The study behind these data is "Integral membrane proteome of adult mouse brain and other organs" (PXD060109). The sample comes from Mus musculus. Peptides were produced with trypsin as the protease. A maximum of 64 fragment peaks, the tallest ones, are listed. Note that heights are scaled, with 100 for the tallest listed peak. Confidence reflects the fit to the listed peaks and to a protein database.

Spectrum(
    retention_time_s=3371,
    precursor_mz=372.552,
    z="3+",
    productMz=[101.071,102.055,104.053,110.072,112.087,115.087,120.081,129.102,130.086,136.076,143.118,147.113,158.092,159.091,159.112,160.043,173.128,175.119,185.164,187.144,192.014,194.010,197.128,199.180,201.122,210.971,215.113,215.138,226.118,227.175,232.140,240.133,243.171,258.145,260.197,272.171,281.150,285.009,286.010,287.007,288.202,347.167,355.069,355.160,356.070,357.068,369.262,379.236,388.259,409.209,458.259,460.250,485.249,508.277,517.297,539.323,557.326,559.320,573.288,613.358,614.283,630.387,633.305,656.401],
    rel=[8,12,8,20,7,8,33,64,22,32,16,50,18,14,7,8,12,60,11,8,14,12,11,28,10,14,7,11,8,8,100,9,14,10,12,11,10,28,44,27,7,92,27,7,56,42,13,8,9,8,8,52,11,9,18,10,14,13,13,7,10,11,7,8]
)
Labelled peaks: 102.055 is imm(E), 112.087 is imm(R-NH3), 158.092 is y1-NH3, 175.119 is y1, 215.113 is y2-NH3, 232.140 is y2, 347.167 is y3, 458.259 is KELS internal, 460.250 is y4, 539.323 is b5-H2O, 557.326 is b5, 559.320 is y5, 656.401 is b6
Plausible peptides:
1) VKELSVIDGR (prob. 98%)
PTMs: none
Calculated monoisotopic mass: 1114.6346 Da
Cleavages seen: 5 of 9
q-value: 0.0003
Residues the ladder does not order: V1-S5